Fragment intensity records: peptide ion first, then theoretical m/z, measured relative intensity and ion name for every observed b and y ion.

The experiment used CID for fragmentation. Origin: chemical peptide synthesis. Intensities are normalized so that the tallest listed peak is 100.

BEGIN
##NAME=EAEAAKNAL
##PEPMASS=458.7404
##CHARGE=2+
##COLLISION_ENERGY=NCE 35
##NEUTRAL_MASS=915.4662
# mz|INTENSITY (%)|ion
132.1019|7|y1
201.0870|15|b2
203.1390|12|y2
294.1792|2|y6^2
300.6530|3|b6^2
317.1819|2|y3
330.1296|11|b3
357.6745|9|b7^2
358.7005|14|y7^2
393.1931|65|b8^2
394.2191|2|y8^2
401.1667|9|b4
445.2769|100|y4
472.2038|6|b5
516.3140|49|y5
587.3511|38|y6
600.2988|4|b6
714.3417|6|b7
716.3937|11|y7
785.3788|26|b8
787.4308|6|y8
END

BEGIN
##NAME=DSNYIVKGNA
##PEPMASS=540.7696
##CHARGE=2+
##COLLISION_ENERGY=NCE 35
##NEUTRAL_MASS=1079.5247
# mz|INTENSITY (%)|ion
203.0663|3|b2
204.0979|1|y2
261.1194|5|y3
317.1092|10|b3
382.7187|3|y7^2
389.2143|46|y4
410.7136|2|b7^2
439.7402|19|y8^2
480.1725|56|b4
483.2562|15|y9^2
488.2827|88|y5
496.2458|61|b9^2
593.2566|37|b5
601.3668|100|y6
692.3250|34|b6
764.4301|26|y7
820.4199|7|b7
877.4414|4|b8
878.4730|10|y8
965.5051|2|y9
991.4843|1|b9
END

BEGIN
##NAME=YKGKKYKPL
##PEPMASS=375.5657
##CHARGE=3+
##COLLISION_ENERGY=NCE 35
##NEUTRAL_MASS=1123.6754
# mz|INTENSITY (%)|ion
132.1019|4|y1
229.1547|16|y2
239.1446|2|b4^2
292.1656|15|b2
303.1921|19|b5^2
324.7076|19|y5^2
349.1870|4|b3
357.2496|12|y3
384.7238|2|b6^2
388.7551|2|y6^2
417.2658|100|y7^2
448.7713|21|b7^2
477.2820|12|b4
481.3133|39|y8^2
497.2976|26|b8^2
520.3130|15|y4
605.3770|5|b5
648.4079|7|y5
896.5353|2|b7
END

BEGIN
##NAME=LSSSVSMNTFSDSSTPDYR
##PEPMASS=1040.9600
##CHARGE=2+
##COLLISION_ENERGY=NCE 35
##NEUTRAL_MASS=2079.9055
# mz|INTENSITY (%)|ion
338.1823|39|y2
453.2092|2|y3
474.2558|4|b5
550.2620|100|y4
561.2878|2|b6
638.2780|3|y11^2
651.3097|22|y5
692.3284|3|b7
738.3417|18|y6
804.3358|2|y14^2
806.3713|4|b8
825.3737|35|y7
853.8699|3|y15^2
897.3860|2|y16^2
907.4189|5|b9
940.4007|28|y8
940.9020|6|y17^2
984.4180|2|y18^2
1027.4327|51|y9
1054.4874|2|b10
1141.5194|3|b11
1174.5011|38|y10
1256.5464|18|b12
1275.5488|31|y11
1343.5784|8|b13
1389.5917|47|y12
1430.6104|5|b14
1520.6322|20|y13
1531.6581|29|b15
1607.6642|62|y14
1706.7327|4|y15
1743.7378|14|b17
1906.8011|4|b18
END

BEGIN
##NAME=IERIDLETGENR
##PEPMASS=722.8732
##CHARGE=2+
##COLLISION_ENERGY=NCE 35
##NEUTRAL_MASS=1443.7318
# mz|INTENSITY (%)|ion
243.1339|3|b2
289.1619|32|y2
399.2350|12|b3
467.2173|2|y8^2
475.2259|5|y4
512.3191|5|b4
514.2745|1|b9^2
576.2736|45|y5
578.7958|1|b10^2
601.8098|69|y10^2
627.3461|97|b5
635.8173|1|b11^2
666.3311|4|y11^2
705.3162|39|y6
740.4301|9|b6
818.4003|100|y7
869.4727|44|b7
933.4272|23|y8
970.5204|7|b8
1027.5419|5|b9
1046.5112|25|y9
1156.5845|67|b10
1270.6273|11|b11
END

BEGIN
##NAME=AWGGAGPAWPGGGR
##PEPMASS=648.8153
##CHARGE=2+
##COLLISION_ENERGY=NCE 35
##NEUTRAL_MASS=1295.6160
# mz|INTENSITY (%)|ion
258.1237|4|b2
315.1452|1|b3
346.1833|1|y4
372.1666|2|b4
399.2063|3|y8^2
427.7170|2|y9^2
443.2037|100|b5
491.7463|2|y11^2
500.2252|10|b6
520.2570|14|y12^2
597.2780|3|b7
613.2967|3|y13^2
629.3154|13|y6
668.3151|6|b8
797.4053|24|y8
854.3944|79|b9
925.4639|5|y10
982.4854|3|y11
1039.5068|13|y12
END

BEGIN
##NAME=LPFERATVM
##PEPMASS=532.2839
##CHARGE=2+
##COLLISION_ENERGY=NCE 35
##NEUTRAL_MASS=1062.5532
# mz|INTENSITY (%)|ion
211.1441|4|b2
249.1267|6|y2
358.2125|2|b3
408.2242|6|b7^2
427.2155|5|y7^2
457.7584|24|b8^2
475.7419|100|y8^2
487.2551|2|b4
577.3126|5|y5
643.3562|3|b5
706.3552|8|y6
714.3933|3|b6
815.4410|11|b7
853.4236|24|y7
914.5094|15|b8
950.4764|8|y8
END

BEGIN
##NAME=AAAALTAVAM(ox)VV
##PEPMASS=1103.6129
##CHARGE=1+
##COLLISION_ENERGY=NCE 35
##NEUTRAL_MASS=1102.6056
# mz|INTENSITY (%)|ion
570.3246|2|b7
605.3327|2|y6
669.3930|10|b8
740.4301|5|b9
887.4655|32|b10
986.5339|100|b11
1032.5758|1|y11
END

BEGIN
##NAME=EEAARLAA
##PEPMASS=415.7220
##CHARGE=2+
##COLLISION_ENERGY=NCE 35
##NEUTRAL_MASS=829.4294
# mz|INTENSITY (%)|ion
161.0921|12|y2
259.0925|3|b2
274.1761|6|y3
286.6794|5|y6^2
335.6796|4|b6^2
371.1981|100|b7^2
401.1667|2|b4
430.2773|8|y4
501.3144|4|y5
557.2678|4|b5
572.3515|8|y6
670.3519|23|b6
741.3890|6|b7
END